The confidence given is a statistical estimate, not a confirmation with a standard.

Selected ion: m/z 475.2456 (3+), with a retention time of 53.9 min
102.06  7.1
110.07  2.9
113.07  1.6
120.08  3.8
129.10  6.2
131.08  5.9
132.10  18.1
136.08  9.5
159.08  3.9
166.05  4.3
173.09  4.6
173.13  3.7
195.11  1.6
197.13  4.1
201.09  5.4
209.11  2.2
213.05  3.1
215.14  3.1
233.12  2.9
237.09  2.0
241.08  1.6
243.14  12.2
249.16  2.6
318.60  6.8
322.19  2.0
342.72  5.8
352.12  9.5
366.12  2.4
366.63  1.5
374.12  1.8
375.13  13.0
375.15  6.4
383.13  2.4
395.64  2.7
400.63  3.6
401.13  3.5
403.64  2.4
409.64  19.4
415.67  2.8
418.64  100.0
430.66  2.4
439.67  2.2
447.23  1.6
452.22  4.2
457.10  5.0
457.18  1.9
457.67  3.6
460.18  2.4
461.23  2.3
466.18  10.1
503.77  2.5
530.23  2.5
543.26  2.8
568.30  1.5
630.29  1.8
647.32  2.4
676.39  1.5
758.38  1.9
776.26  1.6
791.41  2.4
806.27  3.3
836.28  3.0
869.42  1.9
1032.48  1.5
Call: REQESKYIEEL (90%)
Modifications: none
Formula: C61H98N16O23
Mass error: +11.2 ppm
Explained intensity: 16%
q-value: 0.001
Neutral mass: 1422.715 Da
Order not fixed by the main ion series: R1-E4, I8-E10
Fragment matches:
132.10 y1
243.14 y2-H2O
136.08 immonium Y
102.06 immonium E
452.22 b7-H2O(2+)
543.26 b4
461.23 b7(2+)
758.38 b6
630.29 b5

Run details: Taxonomy: Homo sapiens. Recorded for this sample: strain: HAP1; material: cultured cells; extract: HLA class I immunopeptides (W6/32 immunoprecipitation). Keep in mind that nobody digested this sample with a protease before measuring it. MS/MS on Q Exactive HF, fragmentation by HCD.